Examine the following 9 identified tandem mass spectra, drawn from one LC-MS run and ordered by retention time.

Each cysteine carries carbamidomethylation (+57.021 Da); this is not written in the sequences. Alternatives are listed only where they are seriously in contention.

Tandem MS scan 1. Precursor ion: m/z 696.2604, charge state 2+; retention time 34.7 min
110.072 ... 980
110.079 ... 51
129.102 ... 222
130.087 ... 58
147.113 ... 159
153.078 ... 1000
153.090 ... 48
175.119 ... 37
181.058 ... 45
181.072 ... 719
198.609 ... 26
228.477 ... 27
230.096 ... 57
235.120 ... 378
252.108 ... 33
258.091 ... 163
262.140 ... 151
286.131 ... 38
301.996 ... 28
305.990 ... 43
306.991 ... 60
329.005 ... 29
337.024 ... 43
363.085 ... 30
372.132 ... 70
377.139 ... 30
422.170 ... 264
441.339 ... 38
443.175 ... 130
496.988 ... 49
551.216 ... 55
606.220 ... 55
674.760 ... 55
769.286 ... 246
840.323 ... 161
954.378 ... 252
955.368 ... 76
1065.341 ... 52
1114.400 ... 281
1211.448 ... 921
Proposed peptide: (carb)-HPCNASMECDK (almost certain, 99%)
Elemental formula: C52H82N18O21S3; Theoretical neutral mass: 1390.5064 Da; Source protein: Zinc finger protein 330 (ZNF330, Q9Y3S2); Position in protein: 34-44
Matched peaks: a1 (153.078) | imm(H) (110.072) | y10 (1211.448) | b1 (181.072) | y9 (1114.400) | y3 (422.170) | y6 (769.286) | y1-H2O (129.102) | int. PC (258.091) | y7 (840.323) | y1 (147.113) | y2 (262.140) | int. PCN (372.132) | y1-NH3 (130.087) | int. PC-CO (230.096) | y4 (551.216)

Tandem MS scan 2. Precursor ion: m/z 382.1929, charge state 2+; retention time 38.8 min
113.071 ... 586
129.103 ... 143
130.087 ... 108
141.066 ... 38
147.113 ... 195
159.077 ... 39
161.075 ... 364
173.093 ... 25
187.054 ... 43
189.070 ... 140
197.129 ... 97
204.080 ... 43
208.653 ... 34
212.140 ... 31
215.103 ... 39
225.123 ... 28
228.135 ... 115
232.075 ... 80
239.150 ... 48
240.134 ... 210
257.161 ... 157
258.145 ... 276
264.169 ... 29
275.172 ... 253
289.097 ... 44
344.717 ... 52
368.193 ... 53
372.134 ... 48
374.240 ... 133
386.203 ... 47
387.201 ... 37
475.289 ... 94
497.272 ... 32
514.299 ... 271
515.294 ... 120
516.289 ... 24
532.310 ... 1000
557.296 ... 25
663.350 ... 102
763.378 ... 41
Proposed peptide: (carb)-GMGTVQK (almost certain, 99%)
Elemental formula: C30H54N10O11S; Theoretical neutral mass: 762.3694 Da; Source protein: Large ribosomal subunit protein eL21 (RPL21, P46778); Position in protein: 44-50
Matched peaks: y5 (532.310) | int. MG-CO (161.075) | y2-NH3 (258.145) | y5-H2O (514.299) | y2 (275.172) | y1 (147.113) | y2-H2O (257.161) | y1-H2O (129.103) | int. MG (189.070) | y3 (374.240) | int. VQ (228.135) | y1-NH3 (130.087) | y6 (663.350) | y4 (475.289) | b2 (232.075) | b4-H2O (372.134) | int. GTVQ (386.203) | b3 (289.097) | a2 (204.080) | parent (763.378) | int. GT (159.077) | int. GT-H2O (141.066)

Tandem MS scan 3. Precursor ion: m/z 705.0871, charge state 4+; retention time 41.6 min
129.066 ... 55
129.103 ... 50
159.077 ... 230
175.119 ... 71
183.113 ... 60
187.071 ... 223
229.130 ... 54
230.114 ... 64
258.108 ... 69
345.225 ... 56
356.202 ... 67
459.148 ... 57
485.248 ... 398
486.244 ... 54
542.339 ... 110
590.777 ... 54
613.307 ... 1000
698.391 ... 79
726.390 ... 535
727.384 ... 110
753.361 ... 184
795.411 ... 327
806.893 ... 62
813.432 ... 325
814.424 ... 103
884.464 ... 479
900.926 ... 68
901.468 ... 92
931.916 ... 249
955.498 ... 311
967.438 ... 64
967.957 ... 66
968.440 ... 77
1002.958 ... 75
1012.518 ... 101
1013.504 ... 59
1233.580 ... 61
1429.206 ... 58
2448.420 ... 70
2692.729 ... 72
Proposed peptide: RQAEQLSAAGEGGDAGRM(ox)DTEEARPAK (highly likely, 90%)
Elemental formula: C111H185N39O45S; Theoretical neutral mass: 2816.3107 Da; Source protein: RNA-binding protein PNO1 (PNO1, Q9NRX1); Position in protein: 30-56
Matched peaks: b5 (613.307) | b6 (726.390) | b8 (884.464) | b4 (485.248) | b7-H2O (795.411) | b7 (813.432) | b9 (955.498) | y18++ (931.916) | int. SA (159.077) | int. GE (187.071) | y5 (542.339) | b10 (1012.518) | y8 (901.468) | a6 (698.391) | y20++ (1002.958) | int. EQ (258.108) | b3 (356.202) | int. SAA (230.114) | y19++ (967.438) | int. AG (129.066) | y1-H2O (129.103)

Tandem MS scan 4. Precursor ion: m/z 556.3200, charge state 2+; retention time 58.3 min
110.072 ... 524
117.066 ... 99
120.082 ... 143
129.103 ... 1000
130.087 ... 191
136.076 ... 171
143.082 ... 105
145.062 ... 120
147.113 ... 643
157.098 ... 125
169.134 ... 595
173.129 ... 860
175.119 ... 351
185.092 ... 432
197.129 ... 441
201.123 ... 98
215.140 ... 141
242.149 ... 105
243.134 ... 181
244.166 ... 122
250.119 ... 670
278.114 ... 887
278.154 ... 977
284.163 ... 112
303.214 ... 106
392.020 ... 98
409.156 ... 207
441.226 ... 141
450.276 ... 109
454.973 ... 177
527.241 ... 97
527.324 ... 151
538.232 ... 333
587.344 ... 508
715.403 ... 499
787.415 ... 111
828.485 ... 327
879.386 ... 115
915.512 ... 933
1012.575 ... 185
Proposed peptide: VPSLQHFRK (highly likely, 90%)
Elemental formula: C51H82N16O12; Theoretical neutral mass: 1110.6298 Da; Source protein: Transcription factor AP-4 (TFAP4, Q01664); Position in protein: 11-19
Matched peaks: y1-H2O (129.103) | y7 (915.512) | int. SL-CO (173.129) | y1 (147.113) | a2 (169.134) | imm(H) (110.072) | y4 (587.344) | y5 (715.403) | b2 (197.129) | int. PS (185.092) | y6 (828.485) | y1-NH3 (130.087) | y8 (1012.575) | imm(F) (120.082) | int. PS-CO (157.098) | b3 (284.163) | y3 (450.276) | y2 (303.214) | int. LQ (242.149) | int. SL (201.123)

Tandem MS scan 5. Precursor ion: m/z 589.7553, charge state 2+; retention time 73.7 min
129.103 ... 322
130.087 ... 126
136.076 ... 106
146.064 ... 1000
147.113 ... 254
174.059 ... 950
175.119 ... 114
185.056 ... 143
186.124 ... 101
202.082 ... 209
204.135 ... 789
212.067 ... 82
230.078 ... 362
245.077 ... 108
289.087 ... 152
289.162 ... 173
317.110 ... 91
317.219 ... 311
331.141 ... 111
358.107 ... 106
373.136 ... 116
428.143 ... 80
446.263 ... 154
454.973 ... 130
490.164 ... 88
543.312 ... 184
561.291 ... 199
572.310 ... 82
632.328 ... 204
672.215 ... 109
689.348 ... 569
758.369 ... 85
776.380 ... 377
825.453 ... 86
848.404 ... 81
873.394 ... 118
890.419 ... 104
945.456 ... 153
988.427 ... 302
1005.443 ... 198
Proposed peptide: (carb)-MNNSGADEIGK (highly likely, 90%)
Elemental formula: C45H75N15O20S; Theoretical neutral mass: 1177.5034 Da; Source protein: DAZ-associated protein 1 (DAZAP1, Q96EP5); Position in protein: 1-11
Matched peaks: y2 (204.135) | y7 (689.348) | y8 (776.380) | y1-H2O (129.103) | y3 (317.219) | y1 (147.113) | y6 (632.328) | y5 (561.291) | y4 (446.263) | y1-NH3 (130.087) | y9-NH3 (873.394) | int. GADE (373.136) | y9 (890.419) | y2-H2O (186.124) | y8-H2O (758.369)

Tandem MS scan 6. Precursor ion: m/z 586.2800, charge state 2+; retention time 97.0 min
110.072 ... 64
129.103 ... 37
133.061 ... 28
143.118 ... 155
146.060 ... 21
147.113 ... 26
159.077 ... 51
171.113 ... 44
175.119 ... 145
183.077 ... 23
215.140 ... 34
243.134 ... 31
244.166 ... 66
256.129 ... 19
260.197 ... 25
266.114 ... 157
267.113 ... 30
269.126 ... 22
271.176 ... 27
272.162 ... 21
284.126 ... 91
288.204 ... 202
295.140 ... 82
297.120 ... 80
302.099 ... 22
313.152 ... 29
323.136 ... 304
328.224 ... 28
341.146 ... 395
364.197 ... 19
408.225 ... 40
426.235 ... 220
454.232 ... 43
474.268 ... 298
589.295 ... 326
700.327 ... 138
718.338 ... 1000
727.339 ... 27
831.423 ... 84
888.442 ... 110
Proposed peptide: (pyro)-QATGIEDGELR (highly likely, 90%)
Elemental formula: C48H78N14O20; Theoretical neutral mass: 1170.5517 Da; Source protein: Cullin-4B (CUL4B, Q13620); Position in protein: 769-779
Matched peaks: y6 (718.338) | b4 (341.146) | y5 (589.295) | b4-H2O (323.136) | y4 (474.268) | a5 (426.235) | y2 (288.204) | b3-H2O (266.114) | int. GI-CO (143.118) | y1 (175.119) | y6-H2O (700.327) | y8 (888.442) | b3 (284.126) | y7 (831.423) | int. TG (159.077) | int. GI (171.113) | b5 (454.232) | int. IE-CO (215.140) | int. IE (243.134) | a4 (313.152) | y2-NH3 (271.176) | b2 (183.077) | int. EDG (302.099) | int. TGI (272.162) | a3 (256.129)

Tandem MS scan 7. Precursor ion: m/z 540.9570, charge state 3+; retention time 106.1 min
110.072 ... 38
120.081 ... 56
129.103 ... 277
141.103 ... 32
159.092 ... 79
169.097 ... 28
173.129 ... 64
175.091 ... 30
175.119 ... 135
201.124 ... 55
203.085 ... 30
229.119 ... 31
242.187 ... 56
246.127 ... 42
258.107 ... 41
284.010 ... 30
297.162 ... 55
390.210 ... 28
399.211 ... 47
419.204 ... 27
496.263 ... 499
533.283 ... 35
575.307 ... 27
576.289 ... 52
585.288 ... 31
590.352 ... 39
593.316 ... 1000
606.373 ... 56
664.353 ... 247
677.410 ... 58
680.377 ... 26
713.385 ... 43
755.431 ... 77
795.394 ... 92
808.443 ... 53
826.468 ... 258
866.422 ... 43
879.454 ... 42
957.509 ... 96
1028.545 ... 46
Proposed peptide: LKLDVGEAMAPPSHR (almost certain, 98%)
Elemental formula: C70H117N21O21S; Theoretical neutral mass: 1619.8454 Da; Source protein: Proline-, glutamic acid- and leucine-rich protein 1 (PELP1, Q8IZL8); Position in protein: 497-511
Matched peaks: y5 (593.316) | y4 (496.263) | b8 (826.468) | y6 (664.353) | y1 (175.119) | b9 (957.509) | y7 (795.394) | b7 (755.431) | b2 (242.187) | int. LD-CO (201.124) | y5++ (297.162) | y11++ (576.289) | y3 (399.211) | b10 (1028.545) | int. GEA (258.107) | imm(H) (110.072) | int. AP-CO (141.103) | int. LD (229.119) | int. AM (203.085) | int. AM-CO (175.091) | int. AP (169.097) | int. PPSH (419.204) | y5-H2O (575.307)

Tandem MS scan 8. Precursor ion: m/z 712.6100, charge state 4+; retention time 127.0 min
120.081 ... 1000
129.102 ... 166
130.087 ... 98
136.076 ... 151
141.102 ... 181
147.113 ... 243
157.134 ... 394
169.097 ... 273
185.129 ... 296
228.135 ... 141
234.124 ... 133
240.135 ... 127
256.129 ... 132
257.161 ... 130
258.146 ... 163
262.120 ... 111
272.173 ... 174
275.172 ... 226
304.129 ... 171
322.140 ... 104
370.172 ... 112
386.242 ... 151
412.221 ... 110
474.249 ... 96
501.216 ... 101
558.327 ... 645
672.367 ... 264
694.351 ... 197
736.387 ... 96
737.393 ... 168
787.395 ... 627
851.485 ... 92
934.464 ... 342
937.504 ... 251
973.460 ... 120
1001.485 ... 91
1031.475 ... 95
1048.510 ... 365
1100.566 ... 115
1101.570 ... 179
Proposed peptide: LAPASNMTSQRPVSSTGINFDNPSVQK via the M+1 peak (highly likely, 90%)
Elemental formula: C120H196N36O42S; Theoretical neutral mass: 2845.4029 Da; Source protein: Nuclear receptor coactivator 5 (NCOA5, Q9HCD5); Position in protein: 516-542
Matched peaks: imm(F) (120.081) | y5 (558.327) | y7 (787.395) | a2 (157.134) | y9 (1048.510) | y8 (934.464) | b2 (185.129) | int. AP (169.097) | y6 (672.367) | y1 (147.113) | y2 (275.172) | int. AP-CO (141.102) | y1-H2O (129.102) | y2-NH3 (258.146) | int. IN (228.135) | int. NF-CO (234.124) | int. PAS (256.129) | y2-H2O (257.161) | int. APA (240.135) | int. PASN (370.172) | int. NF (262.120) | int. PSVQ (412.221) | int. PASNM (501.216) | y1-NH3 (130.087) | y9-NH3 (1031.475)

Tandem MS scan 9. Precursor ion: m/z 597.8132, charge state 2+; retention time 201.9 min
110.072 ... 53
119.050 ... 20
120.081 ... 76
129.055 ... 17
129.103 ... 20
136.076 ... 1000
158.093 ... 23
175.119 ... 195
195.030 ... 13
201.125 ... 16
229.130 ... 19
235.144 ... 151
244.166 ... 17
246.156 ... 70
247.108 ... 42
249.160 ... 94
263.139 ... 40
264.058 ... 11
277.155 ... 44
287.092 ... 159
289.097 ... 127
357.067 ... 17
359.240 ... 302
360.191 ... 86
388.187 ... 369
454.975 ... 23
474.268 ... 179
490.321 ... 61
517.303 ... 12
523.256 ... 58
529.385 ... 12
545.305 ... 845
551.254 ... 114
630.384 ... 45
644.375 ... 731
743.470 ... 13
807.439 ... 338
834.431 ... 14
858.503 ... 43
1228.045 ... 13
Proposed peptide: (pyro)-QYLYVADLAR (almost certain, 99%)
Elemental formula: C56H83N13O16; Theoretical neutral mass: 1193.6081 Da; Source protein: SID1 transmembrane family member 2 (SIDT2, Q8NBJ9); Position in protein: 427-436
Matched peaks: imm(Y) (136.076) | y5 (545.305) | y6 (644.375) | b3 (388.187) | y7 (807.439) | y3 (359.240) | y1 (175.119) | y4 (474.268) | int. YV-CO (235.144) | b4 (551.254) | int. YL-CO (249.160) | a3 (360.191) | y2 (246.156) | a4 (523.256) | int. YL (277.155) | a2 (247.108) | int. YV (263.139) | y1-NH3 (158.093) | y2-NH3 (229.130)

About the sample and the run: Sample species: Homo sapiens. Experimental condition: strain: HEK293T; material: cells; method: Q Exactive, data-dependent MS/MS. Proteolysis was carried out with trypsin. Fragmentation was done with HCD.